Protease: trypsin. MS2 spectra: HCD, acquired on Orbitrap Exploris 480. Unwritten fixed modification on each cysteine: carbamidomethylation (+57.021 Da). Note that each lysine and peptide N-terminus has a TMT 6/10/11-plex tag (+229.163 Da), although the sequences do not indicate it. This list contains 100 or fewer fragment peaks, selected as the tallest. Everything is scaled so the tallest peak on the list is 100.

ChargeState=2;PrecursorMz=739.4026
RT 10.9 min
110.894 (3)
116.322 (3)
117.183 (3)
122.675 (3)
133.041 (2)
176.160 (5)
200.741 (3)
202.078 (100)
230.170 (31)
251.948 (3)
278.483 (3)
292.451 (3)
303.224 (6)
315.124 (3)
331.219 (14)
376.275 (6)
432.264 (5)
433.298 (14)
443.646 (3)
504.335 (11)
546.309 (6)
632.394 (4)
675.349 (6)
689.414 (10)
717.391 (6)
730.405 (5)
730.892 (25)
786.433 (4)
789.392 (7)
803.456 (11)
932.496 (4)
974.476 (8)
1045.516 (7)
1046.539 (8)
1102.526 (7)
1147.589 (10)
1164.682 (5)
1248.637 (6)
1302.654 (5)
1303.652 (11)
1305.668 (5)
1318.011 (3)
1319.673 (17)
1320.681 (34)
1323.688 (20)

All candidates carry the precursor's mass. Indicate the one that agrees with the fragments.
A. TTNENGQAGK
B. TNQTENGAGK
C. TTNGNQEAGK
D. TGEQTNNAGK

Option A: TTNENGQAGK. Ion types: b and y; matched: 17 for A, 8 for B, 12 for C and 8 for D.

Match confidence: very high, 99%
Annotated peaks:
m/z 230.170: cleaved tag
m/z 303.224: a1
m/z 331.219: b1
m/z 376.275: y1
m/z 432.264: b2
m/z 433.298: y2
m/z 504.335: y3
m/z 546.309: b3
m/z 632.394: y4
m/z 675.349: b4
m/z 689.414: y5
m/z 730.405: precursor-H2O^2
m/z 730.892: precursor-NH3^2
m/z 786.433: y6-NH3
m/z 789.392: b5
m/z 803.456: y6
m/z 932.496: y7
m/z 974.476: b7
m/z 1045.516: b8
m/z 1046.539: y8
m/z 1102.526: b9
m/z 1147.589: y9